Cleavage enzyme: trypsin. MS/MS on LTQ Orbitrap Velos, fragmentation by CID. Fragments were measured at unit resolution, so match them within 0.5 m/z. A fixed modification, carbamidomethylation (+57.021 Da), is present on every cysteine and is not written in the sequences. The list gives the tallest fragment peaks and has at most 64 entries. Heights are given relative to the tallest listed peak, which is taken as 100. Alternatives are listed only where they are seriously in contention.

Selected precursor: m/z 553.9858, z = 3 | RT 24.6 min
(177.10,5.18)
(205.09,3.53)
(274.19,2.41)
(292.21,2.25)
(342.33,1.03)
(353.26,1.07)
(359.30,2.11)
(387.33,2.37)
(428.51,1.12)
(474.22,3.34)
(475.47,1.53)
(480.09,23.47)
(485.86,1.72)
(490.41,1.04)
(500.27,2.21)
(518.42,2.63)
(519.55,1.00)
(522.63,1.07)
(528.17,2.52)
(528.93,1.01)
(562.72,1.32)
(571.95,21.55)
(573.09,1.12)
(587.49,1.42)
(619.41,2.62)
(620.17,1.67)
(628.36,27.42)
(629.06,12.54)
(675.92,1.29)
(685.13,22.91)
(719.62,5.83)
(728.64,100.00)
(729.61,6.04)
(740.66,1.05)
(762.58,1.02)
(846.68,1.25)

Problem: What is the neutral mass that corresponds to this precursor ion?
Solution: 1658.936 Da, the result of (m/z minus 1.00728) times 3.

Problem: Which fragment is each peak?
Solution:
- y10++, 571.95
- y11++, 628.36
- y12++, 685.13
- y13++, 728.64
- b2+, 205.09
- b3+, 292.21
- b5+, 518.42
- b12++, 629.06
- y11-H2O++, 619.41
- y13-H2O++, 719.62
- y13-H2O+++, 480.09
- b5-H2O+, 500.27
- a2+, 177.10
- b5+ M+1, 519.55

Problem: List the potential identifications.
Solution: GFSLLSAEDK[Label:13C(6)15N(2)]EALK[Label:13C(6)15N(2)]K[Label:13C(6)15N(2)] (99%)